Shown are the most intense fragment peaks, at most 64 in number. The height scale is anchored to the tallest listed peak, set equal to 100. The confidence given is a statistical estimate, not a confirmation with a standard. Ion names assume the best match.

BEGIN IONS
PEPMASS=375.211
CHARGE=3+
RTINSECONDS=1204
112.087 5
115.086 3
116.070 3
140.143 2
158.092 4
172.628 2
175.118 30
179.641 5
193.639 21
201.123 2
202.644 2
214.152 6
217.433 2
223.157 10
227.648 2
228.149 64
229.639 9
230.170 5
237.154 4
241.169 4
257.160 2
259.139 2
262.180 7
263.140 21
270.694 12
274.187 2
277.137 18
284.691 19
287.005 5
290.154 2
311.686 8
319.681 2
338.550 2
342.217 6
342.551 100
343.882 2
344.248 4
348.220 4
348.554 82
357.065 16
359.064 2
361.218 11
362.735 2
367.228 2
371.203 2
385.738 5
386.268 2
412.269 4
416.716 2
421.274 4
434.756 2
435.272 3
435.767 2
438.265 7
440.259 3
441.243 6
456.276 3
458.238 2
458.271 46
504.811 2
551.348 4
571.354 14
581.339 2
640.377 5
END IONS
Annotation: imm. R-NH3 = 112.087, y1-NH3 = 158.092, y1 = 175.118, b1++ = 193.639, b2-H3PO4++ = 228.149, y4++ = 229.639, whole tag = 230.170, y2-NH3 = 257.160, y2 = 274.187, b2++ = 277.137, b3-H3PO4++ = 284.691, precursor-H3PO4+++ = 342.551, y3 = 361.218, b1 = 386.268, b5-H2O++ = 416.716, y4-H2O = 440.259, y4-NH3 = 441.243, y4 = 458.271, y5 = 571.354, y6-H3PO4 = 640.377
Call: (+229.16)-RS(+79.97)LPSVR (confident)
Mods: a TMT 6/10/11-plex tag on the N-terminus and phosphorylation on S2
Formula: C42[13C]4H84N14[15N]O15P
Calculated mass: 1122.6113 Da
Precursor neutral mass: 1122.611 Da

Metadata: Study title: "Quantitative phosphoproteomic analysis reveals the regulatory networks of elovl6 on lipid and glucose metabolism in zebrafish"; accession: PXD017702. The sample originates from Danio rerio. Sample details: material: liver; extract: IMAC phosphopeptide enrichment; tmt mix: wild type and elovl6 knockout livers. Digestion was done with trypsin. Fragment spectra were generated by HCD and measured on Q Exactive Plus.